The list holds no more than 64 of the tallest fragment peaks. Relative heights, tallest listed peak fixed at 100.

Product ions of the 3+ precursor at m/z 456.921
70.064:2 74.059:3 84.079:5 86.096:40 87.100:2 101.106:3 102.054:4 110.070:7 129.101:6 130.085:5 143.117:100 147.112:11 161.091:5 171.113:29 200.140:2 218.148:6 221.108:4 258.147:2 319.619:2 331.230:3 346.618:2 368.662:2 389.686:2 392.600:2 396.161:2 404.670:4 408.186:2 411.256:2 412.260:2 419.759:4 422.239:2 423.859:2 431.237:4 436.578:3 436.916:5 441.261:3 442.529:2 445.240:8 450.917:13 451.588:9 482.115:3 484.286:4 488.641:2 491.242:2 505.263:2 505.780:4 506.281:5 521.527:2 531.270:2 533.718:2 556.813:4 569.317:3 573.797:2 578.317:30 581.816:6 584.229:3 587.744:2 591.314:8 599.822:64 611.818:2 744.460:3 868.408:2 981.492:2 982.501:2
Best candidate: GLSTEHEK[+43.0058]LLAK (highly likely, 85%) or anything else (less likely, 15%)
PTMs: carbamylation on K8 | Formula: C59H101N17O20 | Calculated mass: 1367.7409 Da | Share of listed intensity explained: 70% | Bond coverage: 8 of 11 | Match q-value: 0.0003 | Precursor neutral mass: 1367.741 Da | Order taken from the database: G1-L2, E7-L9
Ions assigned: 143.12 [a2] | 599.82 [y10^2+] | 86.10 [imm. L/I] | 171.11 [b2] | 450.92 [prec-18^3+] | 147.11 [y1] | 591.31 [y10-17^2+] | 110.07 [imm. H] | 218.15 [y2] | 129.10 [y1-18] | 130.09 [y1-17] | 506.28 [y8^2+ 13C] | 84.08 [imm. K-17] | 505.78 [y8^2+] | 102.05 [imm. E] | 441.26 [y7^2+] | 744.46 [y6] | 74.06 [y1^2+] | 101.11 [imm. K] | 331.23 [y3] | 258.15 [b3] | 611.82 [b11^2+] | 200.14 [y2-18] | 87.10 [imm. L/I 13C] | 368.66 [b7-18^2+]

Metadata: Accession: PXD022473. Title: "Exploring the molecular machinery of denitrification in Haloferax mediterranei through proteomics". Derived from Haloferax mediterranei ATCC 33500. The sample was digested using trypsin. The fragmentation method was CID.